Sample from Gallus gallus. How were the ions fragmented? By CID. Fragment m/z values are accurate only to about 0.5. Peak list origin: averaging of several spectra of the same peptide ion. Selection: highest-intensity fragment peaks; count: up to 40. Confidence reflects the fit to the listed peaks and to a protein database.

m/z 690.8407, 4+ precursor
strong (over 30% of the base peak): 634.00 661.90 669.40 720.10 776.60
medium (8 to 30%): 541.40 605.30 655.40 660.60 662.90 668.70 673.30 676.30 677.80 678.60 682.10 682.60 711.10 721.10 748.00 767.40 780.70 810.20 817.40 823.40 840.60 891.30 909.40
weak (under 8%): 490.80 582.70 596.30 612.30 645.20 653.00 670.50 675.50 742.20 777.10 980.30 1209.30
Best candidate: DC(+57.02)QDYQVATQIATGQFAAHPAIQVK
Assignment confidence: 0.99
Next best: nothing close
Modifications: carbamidomethylation on C2; Calculated monoisotopic mass: 2759.3337 Da; Intensity explained: 58%; Bonds covered: 8 of 24; Protein match: Vitellogenin-3 (Fragments) (VTG3, Q91025); Residues: 308-332; Taxon: Gallus gallus; Stretches of unproven order: D1-Y5, T9-Q10, A12-T13, G14-H19, P20-K25
Interpreted peaks:
| m/z | ion |
|---|---|
| 655.40 | y6 |
| 634.00 | y12^2+ |
| 720.10 | y14^2+ |
| 682.10 | b5 |
| 810.20 | b6 |
| 909.40 | b7 |
| 980.30 | b8 |
| 490.80 | b8^2+ |
| 1209.30 | b10 |
| 661.90 | b11^2+ |
| 748.00 | b13^2+ |
| 675.50 | y13-H2O^2+ |
| 711.10 | y14-H2O^2+ |
| 605.30 | y11^2+ or b10^2+ |
| 767.40 | b14-H2O^2+ or y15-H2O^2+ |
| 776.60 | y15^2+ or b14^2+ |
| 840.60 | y16^2+ or b15^2+ |
| 891.30 | y17^2+ or b7-H2O |